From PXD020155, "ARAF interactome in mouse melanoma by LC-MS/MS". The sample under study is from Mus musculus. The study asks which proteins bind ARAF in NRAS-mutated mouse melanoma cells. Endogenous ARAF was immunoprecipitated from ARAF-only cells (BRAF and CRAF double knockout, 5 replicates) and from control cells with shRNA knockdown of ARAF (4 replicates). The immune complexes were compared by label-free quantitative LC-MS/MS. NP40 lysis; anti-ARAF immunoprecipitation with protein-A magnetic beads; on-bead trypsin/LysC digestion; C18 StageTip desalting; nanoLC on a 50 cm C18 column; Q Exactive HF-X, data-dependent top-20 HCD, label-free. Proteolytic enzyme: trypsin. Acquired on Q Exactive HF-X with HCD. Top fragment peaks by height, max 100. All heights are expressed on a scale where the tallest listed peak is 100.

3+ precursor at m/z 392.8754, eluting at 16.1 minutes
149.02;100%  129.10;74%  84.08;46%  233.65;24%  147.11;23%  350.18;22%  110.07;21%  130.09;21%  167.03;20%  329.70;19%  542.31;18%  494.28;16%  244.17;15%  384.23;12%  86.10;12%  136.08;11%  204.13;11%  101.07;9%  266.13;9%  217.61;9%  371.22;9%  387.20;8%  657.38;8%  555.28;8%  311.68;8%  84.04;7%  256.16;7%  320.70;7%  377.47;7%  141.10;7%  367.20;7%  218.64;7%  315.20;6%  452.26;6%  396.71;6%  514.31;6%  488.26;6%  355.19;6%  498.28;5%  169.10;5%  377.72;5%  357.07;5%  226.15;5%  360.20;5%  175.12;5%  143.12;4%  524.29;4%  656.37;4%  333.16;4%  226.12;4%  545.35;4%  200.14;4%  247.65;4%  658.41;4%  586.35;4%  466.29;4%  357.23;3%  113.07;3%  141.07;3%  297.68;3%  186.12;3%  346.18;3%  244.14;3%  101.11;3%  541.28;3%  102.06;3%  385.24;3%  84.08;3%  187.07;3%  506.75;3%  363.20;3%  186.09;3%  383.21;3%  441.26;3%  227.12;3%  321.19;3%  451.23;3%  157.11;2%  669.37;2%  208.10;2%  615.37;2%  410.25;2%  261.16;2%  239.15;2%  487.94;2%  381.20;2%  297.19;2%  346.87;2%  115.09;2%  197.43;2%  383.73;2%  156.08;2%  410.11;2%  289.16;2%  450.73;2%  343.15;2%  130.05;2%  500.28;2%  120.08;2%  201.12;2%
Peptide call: SRIHQSTYGK - 99%
Formula: C50H81N17O16
Calculated monoisotopic mass: 1175.6047 Da
Precursor mass error: -0.3 ppm
Intensity explained: 41%
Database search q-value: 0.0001
Protein: Protein HIRA (Hira, Q61666)
Neutral mass: 1175.604 Da
Stretches of unproven order: S1-R2
What each peak is: 84.04 [imm Q-NH3] | 84.08 [imm K-NH3] | 86.10 [imm L/I] | 101.07 [imm Q] | 101.11 [imm K] | 110.07 [imm H] | 129.10 [y1-H2O] | 130.09 [y1-NH3] | 136.08 [imm Y] | 147.11 [y1] | 186.12 [y2-H2O] | 204.13 [y2] | 227.12 [b2-NH3] | 244.14 [b2] | 247.65 [b4^2] | 311.68 [b5^2] | 333.16 [y6-H2O^2] | 346.18 [b6-H2O^2] | 355.19 [b6^2] | 357.23 [b3] | 367.20 [y3] | 387.20 [prec-NH3^3] | 396.71 [b7-H2O^2] | 466.29 [a4] | 494.28 [b4] | 506.75 [b9-H2O^2] | 555.28 [y5]